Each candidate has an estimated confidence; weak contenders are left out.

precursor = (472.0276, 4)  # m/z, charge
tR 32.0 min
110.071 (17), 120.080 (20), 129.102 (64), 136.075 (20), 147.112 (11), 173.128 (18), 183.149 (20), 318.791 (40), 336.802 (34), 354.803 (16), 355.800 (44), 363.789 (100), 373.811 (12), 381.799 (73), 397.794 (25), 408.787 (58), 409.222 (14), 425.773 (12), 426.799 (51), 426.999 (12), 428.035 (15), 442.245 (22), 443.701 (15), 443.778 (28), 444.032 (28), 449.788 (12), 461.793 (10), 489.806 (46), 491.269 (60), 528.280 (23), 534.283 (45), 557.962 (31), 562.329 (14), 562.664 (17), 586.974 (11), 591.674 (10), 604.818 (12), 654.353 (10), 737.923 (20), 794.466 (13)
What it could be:
- ISPIKCREALKLEEKK (probable, 90%)
Precursor error: -2.8 ppm
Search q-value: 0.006
Protein match: Complement C3 (C3, P01024)
Protein positions: 1585-1600
Protein's organism: Homo sapiens
Precursor neutral mass: 1884.081 Da
Residues the ladder does not order: I1-S2, K5-K15
Peak assignments:
129.102 → y1-H2O
491.269 → b9-NH3 2+
737.923 → y12 2+
173.128 → a2
562.664 → y14 3+ iso1
562.329 → y14 3+
794.466 → y13 2+
147.112 → y1

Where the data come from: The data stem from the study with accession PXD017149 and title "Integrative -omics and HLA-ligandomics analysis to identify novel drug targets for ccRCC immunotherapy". The sample analysed here came from Homo sapiens. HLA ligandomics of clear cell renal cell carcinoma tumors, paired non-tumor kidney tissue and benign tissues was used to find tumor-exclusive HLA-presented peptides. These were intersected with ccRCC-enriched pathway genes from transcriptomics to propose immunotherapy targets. Conditions of this sample: material: tumor tissue; clinical group: clear cell renal cell carcinoma; extract: HLA class II peptides (Tü39 and L243 immunoprecipitation). Digestion enzyme: none used. Peptides were fragmented with HCD and the spectra were recorded on LTQ Orbitrap.